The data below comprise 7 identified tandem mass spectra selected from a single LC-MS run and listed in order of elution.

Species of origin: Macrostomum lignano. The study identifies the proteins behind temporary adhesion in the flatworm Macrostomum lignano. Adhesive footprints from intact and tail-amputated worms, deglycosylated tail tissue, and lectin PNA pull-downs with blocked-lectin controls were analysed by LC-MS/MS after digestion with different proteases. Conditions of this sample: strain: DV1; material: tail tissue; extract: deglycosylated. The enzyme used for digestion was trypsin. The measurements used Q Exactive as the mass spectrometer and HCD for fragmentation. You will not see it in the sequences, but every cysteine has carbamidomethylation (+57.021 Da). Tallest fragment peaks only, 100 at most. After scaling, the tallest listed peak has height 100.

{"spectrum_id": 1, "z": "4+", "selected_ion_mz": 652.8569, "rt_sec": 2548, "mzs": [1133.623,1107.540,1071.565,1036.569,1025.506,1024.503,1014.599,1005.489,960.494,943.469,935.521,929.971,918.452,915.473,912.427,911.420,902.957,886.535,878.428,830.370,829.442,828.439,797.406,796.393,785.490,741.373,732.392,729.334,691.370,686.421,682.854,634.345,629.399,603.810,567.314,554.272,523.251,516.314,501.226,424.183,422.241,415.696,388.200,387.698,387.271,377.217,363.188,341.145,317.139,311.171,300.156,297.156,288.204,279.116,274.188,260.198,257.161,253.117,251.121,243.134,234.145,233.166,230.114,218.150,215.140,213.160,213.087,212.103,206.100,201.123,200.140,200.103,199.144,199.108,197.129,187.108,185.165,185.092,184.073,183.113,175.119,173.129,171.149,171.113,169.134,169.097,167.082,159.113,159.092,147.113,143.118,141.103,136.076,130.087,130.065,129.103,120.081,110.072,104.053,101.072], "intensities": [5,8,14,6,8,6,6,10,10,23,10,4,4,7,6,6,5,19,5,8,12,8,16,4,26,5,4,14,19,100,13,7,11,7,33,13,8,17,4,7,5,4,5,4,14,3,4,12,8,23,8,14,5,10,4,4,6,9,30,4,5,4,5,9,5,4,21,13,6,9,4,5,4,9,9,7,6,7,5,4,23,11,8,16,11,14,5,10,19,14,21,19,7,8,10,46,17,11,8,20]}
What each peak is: y(6) (686.42), y(7) (785.49), b(8) (943.47), internal-PVN (311.17), y(1) (175.12), imm Q (101.07), b(12)++ (691.37), y(8) (886.54), y(4) (516.31), b(14)++ (797.41), b(9) (1071.57), b(6) (729.33), y(3) (387.27), b(12)-NH3++ (682.85), internal-PDQ (341.15), y(5) (629.40), internal-GIE (300.16), b(2) (317.14), internal-PVNPD (523.25), b(11)++ (634.35), a(8) (915.47), y(9) (1014.60), y(2)-NH3 (257.16), b(16)-H2O++ (902.96), y(2) (274.19), b(4) (501.23), b(7)++ (415.70)
Leading candidate: CRPSLDTLKPVNPDQTVGIEIVR at M+1
Reliability: 0.99
Measured neutral mass: 2607.398 Da (M+1 peak)

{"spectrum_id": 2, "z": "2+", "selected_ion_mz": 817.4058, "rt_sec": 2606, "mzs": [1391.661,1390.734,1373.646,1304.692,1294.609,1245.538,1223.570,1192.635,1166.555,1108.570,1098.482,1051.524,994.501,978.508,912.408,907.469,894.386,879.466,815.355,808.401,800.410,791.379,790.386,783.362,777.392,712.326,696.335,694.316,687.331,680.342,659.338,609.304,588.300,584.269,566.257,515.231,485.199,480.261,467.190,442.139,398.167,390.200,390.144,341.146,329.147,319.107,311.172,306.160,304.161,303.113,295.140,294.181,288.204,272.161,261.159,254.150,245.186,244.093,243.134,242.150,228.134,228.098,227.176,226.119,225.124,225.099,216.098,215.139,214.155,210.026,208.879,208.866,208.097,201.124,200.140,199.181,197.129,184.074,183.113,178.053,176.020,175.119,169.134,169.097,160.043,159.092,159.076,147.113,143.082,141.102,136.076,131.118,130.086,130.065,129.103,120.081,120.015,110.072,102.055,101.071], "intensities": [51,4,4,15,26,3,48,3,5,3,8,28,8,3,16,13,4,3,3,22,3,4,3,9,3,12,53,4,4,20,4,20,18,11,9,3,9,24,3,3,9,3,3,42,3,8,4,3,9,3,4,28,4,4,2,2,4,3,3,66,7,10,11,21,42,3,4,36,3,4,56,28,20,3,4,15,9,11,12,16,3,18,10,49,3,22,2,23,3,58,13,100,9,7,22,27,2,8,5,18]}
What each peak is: b(2) (242.15), y(13)++ (696.34), y(13) (1391.66), y(11) (1223.57), internal-PAGD (341.15), b(2)-NH3 (225.12), y(9) (1051.52), y(2) (294.18), imm F (120.08), y(12) (1294.61), y(3) (480.26), y(1) (147.11), y(6) (808.40), y(1)-H2O (129.10), imm W (159.09), internal-PAG (226.12), y(5) (680.34), y(4) (609.30), imm Q (101.07), y(7) (907.47), internal-PAGDGS (485.20), y(1)-NH3 (130.09), internal-PAGDG (398.17), y(8) (994.50), imm E (102.06), y(10) (1166.56), y(13)-H2O++ (687.33), y(6)-NH3 (791.38), y(13)-H2O (1373.65), a(2) (214.16), internal-QAE (329.15), internal-AGD (244.09), y(6)-H2O (790.39)
Leading candidate: LQPAGDGSVQAEWFK at M+1
Reliability: 0.99
Measured neutral mass: 1632.797 Da (M+1 peak)

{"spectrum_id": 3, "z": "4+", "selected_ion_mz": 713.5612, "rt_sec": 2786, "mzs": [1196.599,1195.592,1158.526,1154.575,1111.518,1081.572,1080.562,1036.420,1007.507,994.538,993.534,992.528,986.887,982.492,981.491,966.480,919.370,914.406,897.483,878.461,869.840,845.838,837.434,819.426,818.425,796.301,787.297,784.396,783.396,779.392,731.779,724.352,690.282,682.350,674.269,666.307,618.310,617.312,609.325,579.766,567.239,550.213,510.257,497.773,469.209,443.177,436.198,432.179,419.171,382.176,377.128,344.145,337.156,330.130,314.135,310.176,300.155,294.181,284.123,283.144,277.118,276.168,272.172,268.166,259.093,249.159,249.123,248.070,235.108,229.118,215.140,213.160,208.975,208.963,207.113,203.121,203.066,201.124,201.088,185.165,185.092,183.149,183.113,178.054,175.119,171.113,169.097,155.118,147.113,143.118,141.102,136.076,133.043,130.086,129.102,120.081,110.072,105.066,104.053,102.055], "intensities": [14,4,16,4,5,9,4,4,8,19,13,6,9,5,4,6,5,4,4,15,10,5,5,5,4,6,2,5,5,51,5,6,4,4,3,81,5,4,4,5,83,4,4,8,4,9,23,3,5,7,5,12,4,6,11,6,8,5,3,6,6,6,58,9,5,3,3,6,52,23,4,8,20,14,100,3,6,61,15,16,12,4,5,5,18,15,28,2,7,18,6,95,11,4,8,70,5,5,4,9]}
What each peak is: a(2) (207.11), imm Y (136.08), y(4) (567.24), y(5) (666.31), imm F (120.08), internal-EV-CO (201.12), b(2) (235.11), y(6) (779.39), y(3) (436.20), internal-EV (229.12), y(1) (175.12), internal-VL-CO (185.17), y(7) (878.46), internal-AE (201.09), imm C(cam) (133.04), b(17)++ (986.89), imm E (102.06), y(8) (1007.51), internal-VL (213.16), b(3) (382.18), y(2) (276.17), internal-SC (248.07), internal-FE (277.12), y(3)-NH3 (419.17), imm H (110.07), b(18)++ (1036.42), y(4)-NH3 (550.21), imm M (104.05), b(4) (469.21), y(9) (1154.58), internal-FE-CO (249.12), y(4)++ (284.12)
Leading candidate: AYFSCGGAEHEKEDDFEVLVMCTR at M+1
Reliability: 0.99
Measured neutral mass: 2850.216 Da (M+1 peak)

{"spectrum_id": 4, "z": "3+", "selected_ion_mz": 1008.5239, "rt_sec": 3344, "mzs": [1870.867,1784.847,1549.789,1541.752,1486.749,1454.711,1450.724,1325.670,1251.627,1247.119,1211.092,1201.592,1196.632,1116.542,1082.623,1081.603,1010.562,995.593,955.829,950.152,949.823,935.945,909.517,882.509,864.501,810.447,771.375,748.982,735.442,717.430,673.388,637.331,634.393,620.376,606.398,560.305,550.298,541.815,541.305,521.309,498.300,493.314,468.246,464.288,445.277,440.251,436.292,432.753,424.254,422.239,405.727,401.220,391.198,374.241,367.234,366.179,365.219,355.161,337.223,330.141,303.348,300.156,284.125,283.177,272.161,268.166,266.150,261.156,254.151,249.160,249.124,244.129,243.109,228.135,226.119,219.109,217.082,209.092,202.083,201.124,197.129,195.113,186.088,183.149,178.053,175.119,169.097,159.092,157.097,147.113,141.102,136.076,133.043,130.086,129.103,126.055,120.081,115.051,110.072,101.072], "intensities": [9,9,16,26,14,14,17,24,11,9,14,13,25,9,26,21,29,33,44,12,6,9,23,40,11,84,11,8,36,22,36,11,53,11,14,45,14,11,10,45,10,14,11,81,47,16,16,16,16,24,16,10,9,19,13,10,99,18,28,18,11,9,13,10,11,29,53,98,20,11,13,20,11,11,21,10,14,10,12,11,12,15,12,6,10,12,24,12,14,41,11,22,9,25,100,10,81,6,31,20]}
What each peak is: a(2) (129.10), internal-VPPA (365.22), y(2) (261.16), y(7) (810.45), imm F (120.08), internal-PPAVV (464.29), internal-PPA (266.15), y(4) (445.28), y(5) (560.31), b(6) (521.31), y(28)+++ (955.83), y(1) (147.11), y(6) (673.39), imm H (110.07), y(9) (1010.56), internal-PAV (268.17), y(14) (1541.75), y(11) (1196.63), y(1)-NH3 (130.09), internal-PA (169.10), y(12) (1325.67), b(5) (422.24), y(8) (909.52), y(10) (1081.60), imm Q (101.07), y(2)-NH3 (244.13), b(3) (254.15), y(3) (374.24), internal-SGGQ (330.14), internal-PAVVG (424.25), y(7)++ (405.73), internal-PP (195.11), y(13) (1454.71), a(6) (493.31), internal-SE (217.08), b(2) (157.10), y(23)++ (1201.59), internal-PAVV (367.23), internal-TF (249.12), internal-SGG (202.08), internal-VP (197.13), internal-GQ (186.09), internal-GGQ (243.11), y(14)++ (771.38), internal-GIT (272.16), b(7) (620.38), internal-LS (201.12), internal-PA-CO (141.10), internal-IN (228.14), internal-HLD (366.18), y(10)++ (541.31), internal-LDA (300.16), y(18)++ (935.95), y(21)++ (1116.54), y(18) (1870.87), internal-GG (115.05)
Leading candidate: GVPPAVVGITFLSGGQSEEDATVHLDAINK at M+2
Reliability: 0.99
Measured neutral mass: 3022.550 Da (M+2 peak)

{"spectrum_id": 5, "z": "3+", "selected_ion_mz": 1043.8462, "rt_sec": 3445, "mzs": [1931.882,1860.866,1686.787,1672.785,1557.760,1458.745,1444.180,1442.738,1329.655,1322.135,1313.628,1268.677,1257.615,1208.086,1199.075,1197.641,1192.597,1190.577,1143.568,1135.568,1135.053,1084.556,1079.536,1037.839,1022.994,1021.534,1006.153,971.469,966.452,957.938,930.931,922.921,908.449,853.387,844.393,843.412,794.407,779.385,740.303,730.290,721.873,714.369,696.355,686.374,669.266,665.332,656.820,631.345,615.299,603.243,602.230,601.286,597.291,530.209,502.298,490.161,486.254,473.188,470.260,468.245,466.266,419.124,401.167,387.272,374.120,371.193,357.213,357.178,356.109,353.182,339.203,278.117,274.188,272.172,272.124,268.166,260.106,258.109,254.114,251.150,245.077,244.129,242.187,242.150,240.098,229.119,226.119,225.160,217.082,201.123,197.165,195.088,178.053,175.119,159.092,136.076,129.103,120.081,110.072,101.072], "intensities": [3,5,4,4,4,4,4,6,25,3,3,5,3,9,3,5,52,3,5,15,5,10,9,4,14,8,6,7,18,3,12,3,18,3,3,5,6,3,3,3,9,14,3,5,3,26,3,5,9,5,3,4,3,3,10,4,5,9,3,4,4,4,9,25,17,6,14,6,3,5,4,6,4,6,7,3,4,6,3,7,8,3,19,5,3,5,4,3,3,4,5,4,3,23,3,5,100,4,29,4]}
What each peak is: y(10) (1192.60), imm H (110.07), y(11)++ (665.33), y(11) (1329.66), y(3) (387.27), y(1) (175.12), b(2) (242.19), y(7) (908.45), y(17)++ (966.45), internal-DEE (374.12), y(9) (1135.57), y(18)++ (1022.99), b(6) (714.37), b(3) (357.21), y(16)++ (930.93), b(9) (1084.56), y(4) (502.30), y(12)++ (721.87), internal-DEEV (473.19), y(19)++ (1079.54), b(5) (615.30), y(21)++ (1208.09), internal-DE (245.08), y(8) (1021.53), internal-IH (251.15), b(8) (971.47), internal-EQ (258.11), y(6) (794.41), internal-EQL (371.19), y(12) (1442.74), internal-VEQ (357.18), internal-EQL-H2O (353.18), y(16) (1860.87), internal-QL (242.15), b(4) (486.25), y(20)-NH3++ (1135.05), y(5) (631.35), b(7) (843.41), b(10) (1197.64), y(20)++ (1143.57), imm Y (136.08), a(6) (686.37), internal-EV (229.12), b(11) (1268.68), imm Q (101.07), b(4)-H2O (468.25), internal-HG (195.09), y(25)++ (1444.18), p-NH3+++ (1037.84), y(2) (274.19), b(15) (1686.79), y(14) (1672.79), internal-GMDD (419.12), internal-AGM (260.11), b(3)-H2O (339.20), internal-EV-CO (201.12), y(13) (1557.76), internal-EQ-H2O (240.10), y(17) (1931.88), y(13)++ (779.39), internal-VEQL (470.26), y(22)++ (1257.62), y(21)-H2O++ (1199.08), b(5)-H2O (597.29), y(11)-NH3++ (656.82), y(17)-NH3++ (957.94), b(2)-NH3 (225.16), internal-DE-CO (217.08), y(23)++ (1322.14), internal-KD (244.13), b(6)-H2O (696.36), y(23)-NH3++ (1313.63), internal-DEE-H2O (356.11)
Leading candidate: LKDEEVEQLLAGMDDIHGNINYEDLVR at M+1
Reliability: 0.99
Measured neutral mass: 3128.517 Da (M+1 peak)

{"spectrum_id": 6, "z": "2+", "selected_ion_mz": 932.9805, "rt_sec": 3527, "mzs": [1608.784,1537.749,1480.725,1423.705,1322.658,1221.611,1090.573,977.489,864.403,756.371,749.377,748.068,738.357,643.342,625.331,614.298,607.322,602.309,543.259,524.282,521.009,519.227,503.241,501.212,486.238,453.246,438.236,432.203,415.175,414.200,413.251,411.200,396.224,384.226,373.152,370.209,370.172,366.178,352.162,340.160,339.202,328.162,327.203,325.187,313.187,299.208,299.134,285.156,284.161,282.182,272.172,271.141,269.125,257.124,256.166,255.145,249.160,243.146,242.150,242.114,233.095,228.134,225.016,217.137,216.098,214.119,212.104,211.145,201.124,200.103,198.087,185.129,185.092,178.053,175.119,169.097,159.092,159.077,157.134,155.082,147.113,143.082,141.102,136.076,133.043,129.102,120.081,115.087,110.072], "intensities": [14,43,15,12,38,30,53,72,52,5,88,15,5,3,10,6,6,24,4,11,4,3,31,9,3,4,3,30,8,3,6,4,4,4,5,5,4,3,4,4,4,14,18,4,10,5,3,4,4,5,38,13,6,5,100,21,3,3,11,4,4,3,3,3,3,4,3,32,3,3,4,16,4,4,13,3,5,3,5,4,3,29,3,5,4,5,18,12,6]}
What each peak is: b(3) (256.17), y(6) (749.38), y(8) (977.49), y(9) (1090.57), y(7) (864.40), y(14) (1537.75), y(2) (272.17), y(11) (1322.66), y(4) (503.24), y(10) (1221.61), y(3) (432.20), b(2) (143.08), y(5) (602.31), y(2)-NH3 (255.15), b(4) (327.20), imm F (120.08), internal-AL (185.13), y(13) (1480.73), y(15) (1608.78), y(1) (175.12), y(12) (1423.71), a(2) (115.09), internal-LAG (242.15), b(7)-H2O (524.28), b(8)-H2O (625.33), internal-ALAG (313.19), y(3)-NH3 (415.18), internal-AL-CO (157.13), a(4) (299.21), b(9)-H2O (756.37), imm C(cam) (133.04), b(5) (384.23), internal-TM (233.10), internal-GGT-H2O (198.09), b(8) (643.34), internal-GGT (216.10), internal-GT (159.08)
Leading candidate: AALAGGTTMIIDFVACPR at M+1
Reliability: 0.99
Measured neutral mass: 1863.946 Da (M+1 peak)

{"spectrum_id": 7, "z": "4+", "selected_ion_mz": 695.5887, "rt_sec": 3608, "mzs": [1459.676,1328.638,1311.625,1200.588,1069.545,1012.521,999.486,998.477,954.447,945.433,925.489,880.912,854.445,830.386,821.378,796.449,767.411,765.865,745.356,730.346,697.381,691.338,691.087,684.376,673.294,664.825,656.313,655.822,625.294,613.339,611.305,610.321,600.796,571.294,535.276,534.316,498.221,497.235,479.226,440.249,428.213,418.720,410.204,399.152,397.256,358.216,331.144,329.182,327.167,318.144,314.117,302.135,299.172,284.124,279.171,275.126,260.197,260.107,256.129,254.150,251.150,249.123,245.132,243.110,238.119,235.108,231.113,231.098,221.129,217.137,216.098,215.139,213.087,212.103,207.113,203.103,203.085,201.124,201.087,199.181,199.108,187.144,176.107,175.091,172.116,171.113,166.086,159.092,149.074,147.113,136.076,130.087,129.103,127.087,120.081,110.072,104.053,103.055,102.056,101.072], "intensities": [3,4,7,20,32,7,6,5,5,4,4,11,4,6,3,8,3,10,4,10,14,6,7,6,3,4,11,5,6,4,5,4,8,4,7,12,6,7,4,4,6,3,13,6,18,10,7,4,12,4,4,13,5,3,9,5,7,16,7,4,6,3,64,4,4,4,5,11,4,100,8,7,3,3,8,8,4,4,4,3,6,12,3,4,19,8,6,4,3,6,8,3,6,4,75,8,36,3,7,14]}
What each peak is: a(2) (217.14), imm F (120.08), b(2) (245.13), imm M (104.05), y(9) (1069.55), y(10) (1200.59), y(3) (397.26), internal-MQ (260.11), y(5) (697.38), imm Q (101.07), internal-TEA (302.14), internal-PTGA (327.17), y(4) (534.32), y(11)-NH3++ (656.31), internal-TE (231.10), y(15)++ (880.91), y(13)++ (765.87), b(3) (358.22), y(12)++ (730.35), internal-SF-CO (207.11), imm Y (136.08), y(10)++ (600.80), imm H (110.07), internal-TE-CO (203.10), y(6) (796.45), internal-PT-CO (171.11), y(8) (1012.52), y(2) (260.20), internal-AMQ (331.14), y(11)-NH3 (1311.63), internal-PTG (256.13), y(9)++ (535.28), p-H2O++++ (691.09), imm E (102.06), internal-HL (251.15), p-NH3++++ (691.34), y(14)++ (830.39), y(1) (147.11), internal-PT (199.11), internal-PTGAT (428.21), y(1)-H2O (129.10), b(7) (684.38), internal-HH (275.13), internal-FT-H2O (231.11), y(16)++ (954.45), y(11)-H2O++ (655.82), b(6) (613.34), internal-FT-CO (221.13), internal-AM-CO (175.09), internal-EA (201.09), y(16)-H2O++ (945.43), internal-PTG-H2O (238.12), y(11)++ (664.83), y(7) (925.49), b(9)-H2O (854.45), y(11) (1328.64), internal-SF (235.11), internal-AM (203.09), internal-TEA-H2O (284.12), y(14)-H2O++ (821.38), y(1)-NH3 (130.09), internal-FT (249.12), b(8)-H2O (767.41), internal-TE-H2O (213.09), y(12) (1459.68)
Leading candidate: MILPTGATSFTEAMQMGSEVYHHLK
Reliability: 0.99
Precursor error: +2.8 ppm; Measured neutral mass: 2778.326 Da